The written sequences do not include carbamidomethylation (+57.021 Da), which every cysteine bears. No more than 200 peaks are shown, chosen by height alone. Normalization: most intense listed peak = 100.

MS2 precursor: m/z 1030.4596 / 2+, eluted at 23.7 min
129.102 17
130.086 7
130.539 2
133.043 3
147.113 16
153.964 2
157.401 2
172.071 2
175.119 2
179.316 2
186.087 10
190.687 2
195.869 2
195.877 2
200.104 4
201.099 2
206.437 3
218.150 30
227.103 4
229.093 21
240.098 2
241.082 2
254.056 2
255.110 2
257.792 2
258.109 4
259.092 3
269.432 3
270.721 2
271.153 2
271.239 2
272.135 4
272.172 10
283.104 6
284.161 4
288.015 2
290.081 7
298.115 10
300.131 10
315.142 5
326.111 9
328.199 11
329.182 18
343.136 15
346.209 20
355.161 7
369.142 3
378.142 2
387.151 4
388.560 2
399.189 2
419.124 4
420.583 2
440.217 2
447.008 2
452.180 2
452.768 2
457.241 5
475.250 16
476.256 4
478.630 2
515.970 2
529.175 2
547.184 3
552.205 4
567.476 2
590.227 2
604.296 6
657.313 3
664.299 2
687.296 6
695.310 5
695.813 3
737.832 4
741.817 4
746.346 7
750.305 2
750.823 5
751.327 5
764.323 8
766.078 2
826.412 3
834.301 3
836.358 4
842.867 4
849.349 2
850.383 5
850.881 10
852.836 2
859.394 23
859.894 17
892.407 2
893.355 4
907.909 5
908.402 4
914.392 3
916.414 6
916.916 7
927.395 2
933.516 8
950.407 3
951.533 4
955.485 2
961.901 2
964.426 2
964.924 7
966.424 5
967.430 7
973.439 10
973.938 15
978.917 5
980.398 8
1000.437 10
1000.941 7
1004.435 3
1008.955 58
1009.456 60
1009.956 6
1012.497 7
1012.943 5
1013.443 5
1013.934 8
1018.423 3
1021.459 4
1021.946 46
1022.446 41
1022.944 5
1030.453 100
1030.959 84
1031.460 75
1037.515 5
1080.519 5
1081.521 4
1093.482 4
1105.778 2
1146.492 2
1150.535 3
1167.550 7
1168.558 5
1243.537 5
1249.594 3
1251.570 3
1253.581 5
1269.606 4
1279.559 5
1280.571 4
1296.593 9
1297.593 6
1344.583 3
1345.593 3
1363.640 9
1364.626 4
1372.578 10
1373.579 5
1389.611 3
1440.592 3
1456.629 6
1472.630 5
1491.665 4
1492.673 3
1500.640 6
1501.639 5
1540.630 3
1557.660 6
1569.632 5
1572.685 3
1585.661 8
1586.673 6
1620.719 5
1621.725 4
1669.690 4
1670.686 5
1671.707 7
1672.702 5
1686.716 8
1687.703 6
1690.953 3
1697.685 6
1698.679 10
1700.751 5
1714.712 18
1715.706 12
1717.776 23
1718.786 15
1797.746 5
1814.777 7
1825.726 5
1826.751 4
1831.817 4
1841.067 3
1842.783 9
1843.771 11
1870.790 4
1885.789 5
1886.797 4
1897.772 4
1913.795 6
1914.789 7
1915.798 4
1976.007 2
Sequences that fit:
* (carb)-ANNPEQNRLSECEEQAK (confident)
Modifications: carbamylation on the N-terminus; Elemental formula: C80H130N28O34S; Precursor mass error: +1.0 ppm; Matched intensity: 65%; Backbone bonds with an ion: 15 of 16; Protein: Staphylococcal nuclease domain-containing protein 1 (SND1, Q7KZF4); Neutral mass: 2058.905 Da
Annotation: 129.102 [y1-H2O] | 130.086 [y1-NH3] | 133.043 [immonium C(cam)] | 147.113 [y1] | 200.104 [int(QA)] | 201.099 [a2] | 218.150 [y2] | 227.103 [int(PE)] | 229.093 [b2] | 240.098 [int(EQ-H2O)] | 241.082 [int(EE-H2O)] | 258.109 [int(EQ)] | 259.092 [int(EE)] | 271.153 [int(NR)] | 290.081 [int(EC)] | 315.142 [a3] | 326.111 [b3-NH3] | 328.199 [y3-H2O] | 329.182 [y3-NH3] | 343.136 [b3] | 346.209 [y3] | 355.161 [int(PEQ)] | 369.142 [int(EEQ-H2O)] | 387.151 [int(EEQ)] | 419.124 [int(ECE)] | 457.241 [y4-H2O] | 475.250 [y4] | 476.256 [y4 iso1] | 547.184 [int(CEEQ)] | 552.205 [b5-NH3] | 604.296 [y5] | 737.832 [y12-NH3++] | 746.346 [y12++] | 764.323 [y6] | 849.349 [b14-NH3++] | 850.383 [y14-H2O++] | 850.881 [y14-NH3++] | 859.394 [y14++] | 859.894 [y14++ iso1] | 907.909 [y15-NH3++] | 908.402 [y15-NH3++ iso1] | 916.414 [y15++] | 916.916 [y15++ iso1] | 950.407 [b8-NH3] | 964.426 [y16-H2O++] | 964.924 [y16-NH3++] | 967.430 [b8] | 973.439 [y16++] | 973.938 [y16++ iso1] | 980.398 [y8] | 1021.459 [parent-H2O++] | 1021.946 [parent-NH3++] | 1022.446 [parent-NH3++ iso1] | 1022.944 [parent-NH3++ iso2] | 1030.453 [parent++] | 1030.959 [parent++ iso1] | 1031.460 [parent++ iso2] | 1080.519 [b9] | 1081.521 [b9 iso1] | 1093.482 [y9] | 1167.550 [b10] | 1168.558 [b10 iso1] | 1249.594 [y10] | 1279.559 [b11-NH3] | 1280.571 [b11-NH3 iso1] | 1296.593 [b11] | 1297.593 [b11 iso1] | 1456.629 [b12] | 1557.660 [a13] | 1585.661 [b13] | 1586.673 [b13 iso1] | 1620.719 [y13] | 1621.725 [y13 iso1] | 1686.716 [a14] | 1697.685 [b14-NH3] | 1698.679 [b14-NH3 iso1] | 1700.751 [y14-NH3] | 1714.712 [b14] | 1715.706 [b14 iso1] | 1717.776 [y14] | 1718.786 [y14 iso1] | 1814.777 [a15] | 1825.726 [b15-NH3] | 1831.817 [y15] | 1842.783 [b15] | 1843.771 [b15 iso1] | 1913.795 [b16] | 1914.789 [b16 iso1] | 1915.798 [b16 iso2]

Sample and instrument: Species of origin: Homo sapiens. Conditions of this sample: clinical group: histologically normal; time: adult; material: natural killer cells; extract: basic reversed-phase peptide fractionation; method: basic reversed-phase fractionation, LTQ Orbitrap Elite; fraction: 04. The proteins had been digested by trypsin. These are HCD spectra.